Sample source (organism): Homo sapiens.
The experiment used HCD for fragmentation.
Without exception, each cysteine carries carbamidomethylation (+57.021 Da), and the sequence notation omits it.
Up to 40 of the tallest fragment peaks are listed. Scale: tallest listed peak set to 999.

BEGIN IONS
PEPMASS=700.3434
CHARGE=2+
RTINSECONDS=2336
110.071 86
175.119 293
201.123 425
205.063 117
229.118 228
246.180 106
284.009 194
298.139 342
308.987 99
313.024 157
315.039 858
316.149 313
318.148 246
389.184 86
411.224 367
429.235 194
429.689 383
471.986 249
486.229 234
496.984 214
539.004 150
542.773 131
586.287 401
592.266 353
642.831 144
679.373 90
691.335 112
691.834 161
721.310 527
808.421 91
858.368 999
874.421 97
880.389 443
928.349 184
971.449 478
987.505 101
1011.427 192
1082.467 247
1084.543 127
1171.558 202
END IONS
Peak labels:
175.119 → y1 +R
592.266 → y5
721.310 → y6 +E
858.368 → y7 +H
429.689 → y7(2+)
971.449 → y8 +L
486.229 → y8(2+)
1084.543 → y9 +L
542.773 → y9(2+)
1171.558 → y10 +S
586.287 → y10(2+)
642.831 → y11(2+) +I
229.118 → b2 +DI
316.149 → b3 +S
429.235 → b4 +L
679.373 → b6 +LH
808.421 → b7 +E
298.139 → b3-H2O
411.224 → b4-H2O
201.123 → a2
691.335 → precursor-H2O(2+)
691.834 → precursor-NH3(2+)
110.071 → immonium H
ID: DISLLHESQSDR 99%
Chemical formula: C57H94N18O23
Bond coverage: 8 of 11
Protein match: RING finger protein 11 (RNF11, Q9Y3C5)
Precursor neutral mass: 1398.672 Da